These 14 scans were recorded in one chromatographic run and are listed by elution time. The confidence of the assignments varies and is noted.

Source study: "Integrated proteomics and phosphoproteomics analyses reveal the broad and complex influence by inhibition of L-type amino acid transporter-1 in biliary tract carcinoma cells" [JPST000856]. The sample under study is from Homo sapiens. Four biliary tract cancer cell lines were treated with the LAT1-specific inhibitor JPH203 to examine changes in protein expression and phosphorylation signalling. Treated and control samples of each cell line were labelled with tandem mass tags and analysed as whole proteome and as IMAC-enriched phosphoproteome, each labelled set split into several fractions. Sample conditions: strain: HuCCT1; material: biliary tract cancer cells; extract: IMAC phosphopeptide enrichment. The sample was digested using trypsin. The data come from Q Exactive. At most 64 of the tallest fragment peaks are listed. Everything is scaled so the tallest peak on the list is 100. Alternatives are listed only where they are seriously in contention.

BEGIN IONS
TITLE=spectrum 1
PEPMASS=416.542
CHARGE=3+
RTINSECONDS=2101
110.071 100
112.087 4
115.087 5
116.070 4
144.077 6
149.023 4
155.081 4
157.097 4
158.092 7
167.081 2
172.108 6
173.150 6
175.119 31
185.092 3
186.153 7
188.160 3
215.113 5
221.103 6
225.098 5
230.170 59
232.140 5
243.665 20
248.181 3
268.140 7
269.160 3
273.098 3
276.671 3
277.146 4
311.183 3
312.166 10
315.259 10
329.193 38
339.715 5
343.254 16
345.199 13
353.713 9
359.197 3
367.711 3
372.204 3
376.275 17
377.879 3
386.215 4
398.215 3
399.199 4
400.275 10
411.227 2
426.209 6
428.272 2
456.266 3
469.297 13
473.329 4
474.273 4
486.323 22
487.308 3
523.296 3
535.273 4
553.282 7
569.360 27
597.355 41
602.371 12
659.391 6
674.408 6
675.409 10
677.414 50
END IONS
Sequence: [TMT6plex]-LGS[Phospho]QHSPGR, very strong
Modified residues: a TMT 6/10/11-plex tag on the N-terminus and phosphorylation on S3; Elemental formula: C46[13C]4H84N16[15N]O18P; Backbone bonds with an ion: 6 of 8
Peaks accounted for: immonium H (110.071), intact tag (230.170), b4-H3PO4 (597.355), y3 (329.193), y1 (175.119), b1 (343.254), b3-H3PO4 (469.297), b2 (400.275), a1 (315.259), y3-NH3 (312.166), y5 (553.282), y5-H2O++ (268.140), y1-NH3 (158.092), y2 (232.140), y2-NH3 (215.113), internal HS (225.098), immonium R-NH3 (112.087), internal SP-CO (157.097), y5++ (277.146), y5-H2O (535.273), internal PG (155.081), y4-NH3 (399.199), y4-H2O (398.215), internal SP (185.092), b5-H3PO4++ (367.711), y3-H2O (311.183), b6-H3PO4++ (411.227), internal SP-H2O (167.081)

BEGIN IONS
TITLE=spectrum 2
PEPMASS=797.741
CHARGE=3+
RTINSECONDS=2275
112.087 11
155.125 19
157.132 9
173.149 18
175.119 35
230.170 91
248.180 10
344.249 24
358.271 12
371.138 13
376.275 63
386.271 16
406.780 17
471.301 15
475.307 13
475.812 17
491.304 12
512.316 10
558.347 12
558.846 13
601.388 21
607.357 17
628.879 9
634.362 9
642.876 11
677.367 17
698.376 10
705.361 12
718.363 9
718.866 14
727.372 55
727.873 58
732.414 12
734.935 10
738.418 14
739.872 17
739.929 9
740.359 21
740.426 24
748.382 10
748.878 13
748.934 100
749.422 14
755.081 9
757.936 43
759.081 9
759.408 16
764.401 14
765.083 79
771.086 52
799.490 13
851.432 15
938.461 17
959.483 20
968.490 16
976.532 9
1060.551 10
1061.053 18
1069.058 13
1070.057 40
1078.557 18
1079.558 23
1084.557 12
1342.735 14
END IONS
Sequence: [TMT6plex]-RK[TMT6plex]S[Phospho]EAGSGAASSSGEDK[TMT6plex], very strong
Modified residues: a TMT 6/10/11-plex tag on the N-terminus, a TMT 6/10/11-plex tag on K2, phosphorylation on S3 and a TMT 6/10/11-plex tag on K17; Elemental formula: C86[13C]12H167N25[15N]3O38P; Backbone bonds with an ion: 7 of 16
Peaks accounted for: intact tag (230.170), parent-H3PO4+++ (765.083), y1 (376.275), b10++ 13C (727.873), b10++ (727.372), b16-H3PO4++ (959.483), y7 (938.461), y4 (677.367), b3-H3PO4++ (406.780), b8-H3PO4++ (607.357), b1 (386.271), y6 (851.432), b4-H3PO4++ (471.301), y5 (764.401), b10-NH3++ (718.866), y2 (491.304), a1 (358.271), immonium R-NH3 (112.087), b9-H3PO4++ (642.876)

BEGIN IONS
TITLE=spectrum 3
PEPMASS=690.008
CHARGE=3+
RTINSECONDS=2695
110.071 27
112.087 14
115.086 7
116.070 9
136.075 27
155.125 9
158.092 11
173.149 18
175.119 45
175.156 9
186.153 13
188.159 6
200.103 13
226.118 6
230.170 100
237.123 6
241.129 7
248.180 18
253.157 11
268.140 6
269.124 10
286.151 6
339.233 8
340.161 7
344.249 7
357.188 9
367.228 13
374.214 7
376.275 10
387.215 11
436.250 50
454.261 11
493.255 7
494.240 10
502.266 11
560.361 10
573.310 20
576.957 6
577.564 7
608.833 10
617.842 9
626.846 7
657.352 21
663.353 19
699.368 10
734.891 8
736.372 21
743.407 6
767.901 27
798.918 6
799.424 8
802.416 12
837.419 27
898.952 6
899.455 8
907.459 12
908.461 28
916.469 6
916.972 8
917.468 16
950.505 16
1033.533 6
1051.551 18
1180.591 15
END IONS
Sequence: [TMT6plex]-HS[Phospho]PTRETLTYAQAQR, strong; [TMT6plex]-HSPT[Phospho]RETLTYAQAQR, very weak
These differ only in where the modification sits.
Modified residues: a TMT 6/10/11-plex tag on the N-terminus and phosphorylation on S2; Elemental formula: C82[13C]4H140N26[15N]O30P; Backbone bonds with an ion: 10 of 14
Peaks accounted for (best match): intact tag (230.170), b2-H3PO4 (436.250), y1 (175.119), y7 (837.419), immonium H (110.071), immonium Y (136.075), y13++ (767.901), y6 (736.372), parent-H3PO4+++ (657.352), y5 (573.310), y9 (1051.551), y8 (950.505), y10 (1180.591), immonium R-NH3 (112.087), internal AQ (200.103), b1 (367.228), y14-H3PO4++ (802.416), y1-NH3 (158.092), b10-H3PO4++ (699.368), b9-H3PO4++ (617.842), y3-NH3 (357.188), b12-H3PO4++ 13C (799.424), a1 (339.233), b11-H3PO4++ (734.891), y3 (374.214), y2-NH3 (286.151), b12-H3PO4++ (798.918), y9-H2O (1033.533)

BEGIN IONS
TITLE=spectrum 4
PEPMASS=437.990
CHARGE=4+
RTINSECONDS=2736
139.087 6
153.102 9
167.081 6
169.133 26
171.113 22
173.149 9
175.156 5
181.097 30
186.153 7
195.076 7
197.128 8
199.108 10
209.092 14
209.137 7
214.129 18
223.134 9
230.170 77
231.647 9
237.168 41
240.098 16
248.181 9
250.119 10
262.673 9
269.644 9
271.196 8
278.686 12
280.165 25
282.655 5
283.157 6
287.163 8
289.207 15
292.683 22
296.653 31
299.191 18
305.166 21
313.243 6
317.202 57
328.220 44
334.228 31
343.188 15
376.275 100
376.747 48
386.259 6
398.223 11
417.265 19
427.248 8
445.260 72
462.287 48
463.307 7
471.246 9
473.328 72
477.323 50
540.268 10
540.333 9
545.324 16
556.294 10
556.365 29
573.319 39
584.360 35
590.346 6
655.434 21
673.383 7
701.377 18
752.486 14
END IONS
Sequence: [TMT6plex]-SQQQPTPVT[Phospho]PK[TMT6plex], very strong
Modified residues: a TMT 6/10/11-plex tag on the N-terminus, phosphorylation on T9 and a TMT 6/10/11-plex tag on K11; Elemental formula: C68[13C]8H128N17[15N]2O25P; Backbone bonds with an ion: 6 of 10
Peaks accounted for: y1 (376.275), intact tag (230.170), y2 (473.328), b2 (445.260), b1 (317.202), y5-H3PO4++ (376.747), y4-H3PO4++ (328.220), y2++ (237.168), b3 (573.319), internal PT-H2O (181.097), y3-H3PO4 (556.365), internal PV-CO (169.133), internal PT-CO (171.113), y4-H3PO4 (655.434), a2 (417.265), b4 (701.377), a3 (545.324), a1 (289.207), y5-H3PO4 (752.486), y3-H3PO4++ (278.686), b3-NH3 (556.294), internal PT (199.108), internal PV (197.128), b2-H2O (427.248), a4 (673.383)

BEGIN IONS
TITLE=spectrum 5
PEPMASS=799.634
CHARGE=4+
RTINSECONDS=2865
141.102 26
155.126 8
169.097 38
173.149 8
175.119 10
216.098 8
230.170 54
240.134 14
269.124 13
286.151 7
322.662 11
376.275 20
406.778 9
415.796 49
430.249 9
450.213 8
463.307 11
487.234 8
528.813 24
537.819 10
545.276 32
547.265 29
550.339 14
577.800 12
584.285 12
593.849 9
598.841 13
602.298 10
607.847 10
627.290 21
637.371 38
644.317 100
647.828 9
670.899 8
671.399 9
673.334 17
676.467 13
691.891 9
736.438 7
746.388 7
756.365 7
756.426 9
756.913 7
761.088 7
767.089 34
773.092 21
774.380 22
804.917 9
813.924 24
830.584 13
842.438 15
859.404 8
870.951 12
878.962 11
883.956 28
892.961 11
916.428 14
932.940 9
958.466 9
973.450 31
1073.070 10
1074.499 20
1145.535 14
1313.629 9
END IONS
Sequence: [TMT6plex]-RK[TMT6plex]S[Phospho]EDGTPAEDGTPAATGGSQPPSMGR, strong; [TMT6plex]-RK[TMT6plex]SEDGT[Phospho]PAEDGTPAATGGSQPPSMGR, very weak
These differ only in where the modification sits.
Modified residues: a TMT 6/10/11-plex tag on the N-terminus, a TMT 6/10/11-plex tag on K2 and phosphorylation on S3; Elemental formula: C122[13C]8H214N37[15N]2O50PS; Backbone bonds with an ion: 11 of 26
Peaks accounted for (best match): y6 (644.317), intact tag (230.170), y10 (973.450), y5 (547.265), b5-H3PO4++ (528.813), b11-H3PO4++ (813.924), y6-NH3 (627.290), y11 (1074.499), b12-H3PO4++ (842.438), y9 (916.428), internal PAA (240.134), y12 (1145.535), b5++ (577.800), b13-H3PO4++ (892.961), y6++ (322.662), b7-H3PO4++ (607.847), y1 (175.119), b7-H2O++ (647.828), b13-H2O++ (932.940), b3-H3PO4++ (406.778), b9-H3PO4++ (691.891), y14 (1313.629), y4 (450.213), y8 (859.404), internal TGG (216.098), y10++ (487.234)

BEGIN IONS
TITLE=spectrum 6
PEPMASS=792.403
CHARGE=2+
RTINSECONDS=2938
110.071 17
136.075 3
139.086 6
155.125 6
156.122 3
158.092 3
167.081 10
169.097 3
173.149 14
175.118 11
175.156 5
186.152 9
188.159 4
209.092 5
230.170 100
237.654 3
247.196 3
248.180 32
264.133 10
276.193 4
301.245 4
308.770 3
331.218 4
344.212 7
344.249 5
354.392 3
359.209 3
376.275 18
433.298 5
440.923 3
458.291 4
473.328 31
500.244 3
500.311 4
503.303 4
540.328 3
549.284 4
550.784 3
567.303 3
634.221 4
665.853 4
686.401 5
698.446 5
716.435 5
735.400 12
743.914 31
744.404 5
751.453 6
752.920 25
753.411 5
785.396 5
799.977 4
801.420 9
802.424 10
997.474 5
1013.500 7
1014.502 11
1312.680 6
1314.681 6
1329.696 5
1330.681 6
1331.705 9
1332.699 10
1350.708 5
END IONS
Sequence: [TMT6plex]-NRWDET[Phospho]PK[TMT6plex], strong
Modified residues: a TMT 6/10/11-plex tag on the N-terminus, phosphorylation on T6 and a TMT 6/10/11-plex tag on K8; Elemental formula: C61[13C]8H109N16[15N]2O22P; Backbone bonds with an ion: 5 of 7
Peaks accounted for: intact tag (230.170), y2 (473.328), y1 (376.275), b4 (801.420), b1 (344.212), b6-H3PO4 (1013.500), b2 (500.311)

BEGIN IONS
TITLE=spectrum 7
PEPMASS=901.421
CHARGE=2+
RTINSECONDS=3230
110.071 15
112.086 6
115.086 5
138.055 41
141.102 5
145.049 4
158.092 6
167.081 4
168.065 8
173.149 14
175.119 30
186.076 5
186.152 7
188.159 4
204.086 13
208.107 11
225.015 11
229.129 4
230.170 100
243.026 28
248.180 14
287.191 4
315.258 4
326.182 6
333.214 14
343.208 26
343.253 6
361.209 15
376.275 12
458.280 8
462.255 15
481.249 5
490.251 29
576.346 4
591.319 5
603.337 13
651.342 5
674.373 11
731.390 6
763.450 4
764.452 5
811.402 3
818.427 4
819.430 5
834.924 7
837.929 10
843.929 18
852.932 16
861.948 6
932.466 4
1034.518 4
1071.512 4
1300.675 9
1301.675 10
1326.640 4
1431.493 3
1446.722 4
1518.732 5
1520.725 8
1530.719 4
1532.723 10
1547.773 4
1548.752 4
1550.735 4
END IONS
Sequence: [TMT6plex]-MELAGSNTTASS[Phospho]PAR, weak; [TMT6plex]-MELAGSNTT[Phospho]ASSPAR, very weak; [TMT6plex]-MELAGSNT[Phospho]TASSPAR, very weak; [TMT6plex]-MELAGSNTTAS[Phospho]SPAR, very weak
These differ only in where the modification sits.
Peaks accounted for (best match): intact tag (230.170), y1 (175.119), b2 (490.251), y3 (343.208), b1 (361.209), a2 (462.255), a1 (333.214), b3 (603.337), b4 (674.373), immonium R-NH3 (112.086), b5 (731.390), y3-NH3 (326.182), y1-NH3 (158.092), b6 (818.427), b7 (932.466), y2-NH3 (229.129)

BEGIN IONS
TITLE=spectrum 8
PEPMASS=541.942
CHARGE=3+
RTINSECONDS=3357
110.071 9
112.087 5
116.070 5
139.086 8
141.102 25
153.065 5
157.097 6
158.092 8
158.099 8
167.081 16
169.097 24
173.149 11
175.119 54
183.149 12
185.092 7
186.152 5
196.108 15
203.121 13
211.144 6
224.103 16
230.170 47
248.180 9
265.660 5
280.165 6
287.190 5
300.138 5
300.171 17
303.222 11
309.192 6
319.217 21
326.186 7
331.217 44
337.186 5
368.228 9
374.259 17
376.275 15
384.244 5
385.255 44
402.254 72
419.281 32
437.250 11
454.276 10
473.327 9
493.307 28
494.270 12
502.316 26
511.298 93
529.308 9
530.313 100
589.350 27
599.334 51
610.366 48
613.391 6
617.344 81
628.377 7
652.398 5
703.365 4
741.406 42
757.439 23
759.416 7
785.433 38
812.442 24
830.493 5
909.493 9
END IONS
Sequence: [TMT6plex]-TAQSPAMVGS[Phospho]PIR, very strong
Modified residues: a TMT 6/10/11-plex tag on the N-terminus and phosphorylation on S10; Elemental formula: C63[13C]4H116N18[15N]O23PS; Backbone bonds with an ion: 7 of 12
Peaks accounted for: b3 (530.313), y5-H3PO4 (511.298), b4 (617.344), b2 (402.254), y1 (175.119), b4-H2O (599.334), y6-H3PO4 (610.366), intact tag (230.170), b1 (331.217), y3 (385.255), y7-H3PO4 (741.406), b6 (785.433), a4 (589.350), a3 (502.316), internal PA-CO (141.102), internal PA (169.097), y8-H3PO4 (812.442), a6 (757.439), a2 (374.259), internal SP-H2O (167.081), internal PI-CO (183.149), a1 (303.222), y4-H3PO4 (454.276), y9-H3PO4 (909.493), y3-NH3 (368.228), y1-NH3 (158.092), internal SP (185.092), internal PI (211.144), internal VG (157.097), b2-H2O (384.244), immonium R-NH3 (112.087), internal PAM (300.138)

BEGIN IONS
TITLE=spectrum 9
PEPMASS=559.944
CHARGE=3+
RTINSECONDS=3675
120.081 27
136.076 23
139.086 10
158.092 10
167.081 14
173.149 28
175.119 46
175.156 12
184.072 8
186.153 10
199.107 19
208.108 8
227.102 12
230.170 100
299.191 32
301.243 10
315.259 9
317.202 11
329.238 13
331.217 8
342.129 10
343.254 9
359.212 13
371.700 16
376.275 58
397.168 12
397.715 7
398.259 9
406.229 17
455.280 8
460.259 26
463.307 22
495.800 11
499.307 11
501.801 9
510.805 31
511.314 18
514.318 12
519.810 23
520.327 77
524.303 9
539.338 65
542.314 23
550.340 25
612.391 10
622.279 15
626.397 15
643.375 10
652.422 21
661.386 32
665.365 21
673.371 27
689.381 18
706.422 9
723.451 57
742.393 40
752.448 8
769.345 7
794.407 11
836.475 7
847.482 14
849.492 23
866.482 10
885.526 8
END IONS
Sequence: [TMT6plex]-VS[Phospho]GSFPEDSSK[TMT6plex], very strong
Modified residues: a TMT 6/10/11-plex tag on the N-terminus, phosphorylation on S2 and a TMT 6/10/11-plex tag on K11; Elemental formula: C64[13C]8H115N14[15N]2O27P; Backbone bonds with an ion: 6 of 10
Peaks accounted for: intact tag (230.170), y1 (376.275), immonium F (120.081), y3 (550.340), b4-H3PO4 (542.314), y2 (463.307), y4 (665.365), b5-H3PO4 (689.381), b4-H2O (622.279), b1 (329.238), y5 (794.407), a1 (301.243), internal PED (342.129), b2-H3PO4 (398.259), b3-H3PO4 (455.280), b5-H2O (769.345)

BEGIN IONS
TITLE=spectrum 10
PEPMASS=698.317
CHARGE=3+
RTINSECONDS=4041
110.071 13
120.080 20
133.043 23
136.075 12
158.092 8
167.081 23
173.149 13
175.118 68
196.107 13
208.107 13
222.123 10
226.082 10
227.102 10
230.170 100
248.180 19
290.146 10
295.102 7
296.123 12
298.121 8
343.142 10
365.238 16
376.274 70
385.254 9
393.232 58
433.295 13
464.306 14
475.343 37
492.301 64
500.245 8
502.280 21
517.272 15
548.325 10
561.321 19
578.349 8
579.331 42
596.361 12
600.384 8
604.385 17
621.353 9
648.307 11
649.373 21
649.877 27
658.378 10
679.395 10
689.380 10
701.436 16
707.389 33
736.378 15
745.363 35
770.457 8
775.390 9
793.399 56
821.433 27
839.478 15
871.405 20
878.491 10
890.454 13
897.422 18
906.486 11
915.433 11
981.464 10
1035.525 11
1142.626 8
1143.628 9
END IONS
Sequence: [TMT6plex]-YVSQNC[Carbamidomethyl]VTS[Phospho]PMNIDR, moderate; [TMT6plex]-YVSQNC[Carbamidomethyl]VT[Phospho]SPMNIDR, very weak
These differ only in where the modification sits.
Peaks accounted for (best match): intact tag (230.170), y1 (175.118), b2 (492.301), b1 (393.232), b3 (579.331), y6 (745.363), b4 (707.389), b5 (821.433), immonium C(cam) (133.043), b3-H2O (561.321), a1 (365.238), y4 (517.272), a2 (464.306), immonium Y (136.075), y8-H3PO4 (915.433), y5 (648.307), b4-H2O (689.380), internal PMN (343.142), a4 (679.395), y2 (290.146), b6 (981.464), y1-NH3 (158.092), y4-NH3 (500.245)

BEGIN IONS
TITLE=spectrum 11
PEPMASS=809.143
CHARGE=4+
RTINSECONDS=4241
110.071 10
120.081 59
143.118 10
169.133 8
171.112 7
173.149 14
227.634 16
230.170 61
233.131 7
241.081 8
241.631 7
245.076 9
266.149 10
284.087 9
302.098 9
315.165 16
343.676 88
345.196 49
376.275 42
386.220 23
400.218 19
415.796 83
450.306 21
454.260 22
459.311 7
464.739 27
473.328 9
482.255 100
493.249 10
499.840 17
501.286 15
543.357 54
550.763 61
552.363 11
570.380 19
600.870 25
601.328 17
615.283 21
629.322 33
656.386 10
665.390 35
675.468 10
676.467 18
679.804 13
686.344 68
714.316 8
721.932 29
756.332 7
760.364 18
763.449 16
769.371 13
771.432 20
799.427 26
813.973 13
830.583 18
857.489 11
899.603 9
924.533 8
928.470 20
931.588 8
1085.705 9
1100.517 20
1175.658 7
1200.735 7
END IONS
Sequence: [TMT6plex]-DHFGLEGDEESTM[Oxidation]LEDSVS[Phospho]PK[TMT6plex]K[TMT6plex], very strong
Modified residues: a TMT 6/10/11-plex tag on the N-terminus, oxidation on M13, phosphorylation on S19, a TMT 6/10/11-plex tag on K21 and a TMT 6/10/11-plex tag on K22; Elemental formula: C127[13C]12H221N29[15N]3O51PS; Backbone bonds with an ion: 12 of 21
Peaks accounted for: b2 (482.255), b4++ (343.676), y3++ (415.796), b4 (686.344), b8++ (550.763), intact tag (230.170), immonium F (120.081), y6-H3PO4++ (543.357), b1 (345.196), y1 (376.275), y8-H3PO4++ (665.390), b3 (629.322), y9-H3PO4++ (721.932), b6++ (464.739), b5 (799.427), y7-H3PO4++ (600.870), a2 (454.260), b9++ (615.283), y4-H3PO4++ (450.306), a5 (771.432), b6 (928.470), b8 (1100.517), b5++ (400.218), y3 (830.583), a3 (601.328), y5-H3PO4++ (499.840), b3++ (315.165), y16+++ (769.371), b10++ (679.804), immonium H (110.071), internal GL-CO (143.118), b7++ (493.249), internal DE (245.076), y6-H3PO4 (1085.705), internal EGD (302.098), y4-H3PO4 (899.603), internal EGD-H2O (284.087), b11-H2O++ (714.316), b2++ (241.631), internal GL (171.112), y7-H3PO4 (1200.735)

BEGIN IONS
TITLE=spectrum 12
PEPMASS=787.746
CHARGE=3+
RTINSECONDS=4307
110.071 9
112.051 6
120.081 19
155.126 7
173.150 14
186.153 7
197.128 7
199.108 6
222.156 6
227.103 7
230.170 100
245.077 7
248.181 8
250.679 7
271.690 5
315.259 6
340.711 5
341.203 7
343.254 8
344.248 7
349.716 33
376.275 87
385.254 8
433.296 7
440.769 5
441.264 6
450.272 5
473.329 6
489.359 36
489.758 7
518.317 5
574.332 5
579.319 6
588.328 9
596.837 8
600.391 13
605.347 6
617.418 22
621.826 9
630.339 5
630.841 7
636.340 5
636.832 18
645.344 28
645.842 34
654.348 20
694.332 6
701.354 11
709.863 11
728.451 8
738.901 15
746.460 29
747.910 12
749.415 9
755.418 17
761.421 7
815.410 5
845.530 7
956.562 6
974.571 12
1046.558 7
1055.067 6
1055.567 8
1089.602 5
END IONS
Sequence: [TMT6plex]-RRSS[Phospho]VTFEDEVEQIK[TMT6plex], moderate; [TMT6plex]-RRS[Phospho]SVTFEDEVEQIK[TMT6plex], very weak
These differ only in where the modification sits.
Peaks accounted for (best match): intact tag (230.170), y1 (376.275), y2 (489.359), b9-H3PO4++ 13C (645.842), b4-H3PO4++ (349.716), y4 (746.460), b9-H3PO4++ (645.344), y3 (617.418), immonium F (120.081), y3-NH3 (600.391), y6 (974.571), b10-H3PO4++ (709.863), y4-H2O (728.451), y5 (845.530), b6-H2O++ (489.758), internal ED (245.077), y6-H2O (956.562), b9++ (694.332), b2++ (271.690), y7 (1089.602)

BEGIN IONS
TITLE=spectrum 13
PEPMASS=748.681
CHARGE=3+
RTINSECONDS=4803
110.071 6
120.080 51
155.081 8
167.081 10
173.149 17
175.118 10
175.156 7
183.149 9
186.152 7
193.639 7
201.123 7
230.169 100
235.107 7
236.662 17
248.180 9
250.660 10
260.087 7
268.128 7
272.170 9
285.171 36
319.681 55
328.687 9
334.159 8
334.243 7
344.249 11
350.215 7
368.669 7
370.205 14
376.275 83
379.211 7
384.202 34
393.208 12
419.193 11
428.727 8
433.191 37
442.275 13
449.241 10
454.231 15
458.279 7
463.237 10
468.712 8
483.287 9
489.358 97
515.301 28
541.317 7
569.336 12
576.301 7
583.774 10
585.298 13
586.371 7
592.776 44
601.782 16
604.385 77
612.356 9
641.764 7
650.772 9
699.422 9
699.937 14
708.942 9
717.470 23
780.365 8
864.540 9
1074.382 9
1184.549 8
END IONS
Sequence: [TMT6plex]-RNS[Phospho]S[Phospho]EASSGDFLDLK[TMT6plex], weak; [TMT6plex]-RNS[Phospho]SEAS[Phospho]SGDFLDLK[TMT6plex], very weak; [TMT6plex]-RNS[Phospho]SEASS[Phospho]GDFLDLK[TMT6plex], very weak
These differ only in where the modification sits.
Peaks accounted for (best match): intact tag (230.169), y2 (489.358), y1 (376.275), y3 (604.385), immonium F (120.080), b5-H3PO4++ (433.191), b3-H3PO4++ (285.171), y4 (717.470), b3-H3PO4 (569.336), b2++ (250.660), b2-NH3 (483.287), y5 (864.540), b6-H3PO4++ (468.712), y12-H2O++ (780.365), b3++ (334.159), b4-H3PO4++ (368.669), b10-H3PO4++ (641.764), b1++ (193.639), internal SGD (260.087), y3-H2O (586.371)

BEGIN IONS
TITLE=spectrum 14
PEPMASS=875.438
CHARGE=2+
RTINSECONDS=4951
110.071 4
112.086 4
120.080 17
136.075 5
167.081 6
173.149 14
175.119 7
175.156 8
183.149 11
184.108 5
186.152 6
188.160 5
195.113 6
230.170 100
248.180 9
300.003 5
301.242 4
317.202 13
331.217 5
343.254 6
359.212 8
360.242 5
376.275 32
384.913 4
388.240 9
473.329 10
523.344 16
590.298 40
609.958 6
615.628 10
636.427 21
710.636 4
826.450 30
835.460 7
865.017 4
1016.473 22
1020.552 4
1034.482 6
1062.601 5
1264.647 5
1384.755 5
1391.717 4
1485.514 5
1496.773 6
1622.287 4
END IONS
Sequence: [TMT6plex]-SASDLS[Phospho]EDLFK[TMT6plex], very strong
Modified residues: a TMT 6/10/11-plex tag on the N-terminus, phosphorylation on S6 and a TMT 6/10/11-plex tag on K11; Elemental formula: C68[13C]8H123N14[15N]2O28P; Backbone bonds with an ion: 6 of 10
Peaks accounted for: intact tag (230.170), b4 (590.298), y1 (376.275), parent-H3PO4++ (826.450), b8-H3PO4 (1016.473), y3 (636.427), immonium F (120.080), y2 (523.344), b1 (317.202), b2 (388.240), y7-H3PO4 (1062.601), a2 (360.242)